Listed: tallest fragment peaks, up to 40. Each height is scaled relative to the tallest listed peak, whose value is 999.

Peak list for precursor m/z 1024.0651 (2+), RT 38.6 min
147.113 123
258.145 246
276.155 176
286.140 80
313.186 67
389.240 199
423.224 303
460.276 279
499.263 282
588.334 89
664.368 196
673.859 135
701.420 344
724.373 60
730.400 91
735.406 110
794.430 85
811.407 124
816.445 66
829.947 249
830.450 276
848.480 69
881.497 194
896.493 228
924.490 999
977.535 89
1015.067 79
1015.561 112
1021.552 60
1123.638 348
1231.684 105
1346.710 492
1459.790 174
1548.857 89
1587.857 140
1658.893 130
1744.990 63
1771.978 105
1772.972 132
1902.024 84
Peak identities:
* 147.11 = y1
* 276.16 = y2
* 389.24 = y3
* 460.28 = y4
* 588.33 = y5
* 701.42 = y6
* 816.45 = y7
* 1123.64 = y10
* 1548.86 = y15
* 881.50 = y17++
* 286.14 = b2
* 499.26 = b4
* 724.37 = b7
* 811.41 = b8
* 924.49 = b9
* 1021.55 = b10
* 1231.68 = b12
* 1346.71 = b13
* 673.86 = b13++
* 1459.79 = b14
* 730.40 = b14++
* 1587.86 = b15
* 794.43 = b15++
* 1658.89 = b16
* 829.95 = b16++
* 1771.98 = b17
* 258.15 = a2
* 896.49 = a9
* 1015.07 = prec-H2O++
* 313.19 = LQA internal
* 423.22 = PPLD internal
* 664.37 = PPLDLQ internal
* 830.45 = b16++ 13C
* 1015.56 = prec-H2O++ 13C
* 1772.97 = b17 13C
Match: VE(cam)GRPGASLPPLDLQALEK
Reliability: more likely than not, 65%
Lower-ranked matches: (cam)-VEGRPGASLPPLDLQALEK (less likely, 5%)
The doubt is over which residue is modified.

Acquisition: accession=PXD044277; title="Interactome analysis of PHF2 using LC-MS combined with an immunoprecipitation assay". Material from Homo sapiens was analysed. Recorded for this sample: strain: HepG2; material: cells; genotype: overexpression of Flag/SBP-tagged PHF2; extract: streptavidin affinity pull-down; treatment: bait: Flag/SBP-PHF2. Enzyme: trypsin. Fragment spectra were generated by HCD and measured on Q Exactive.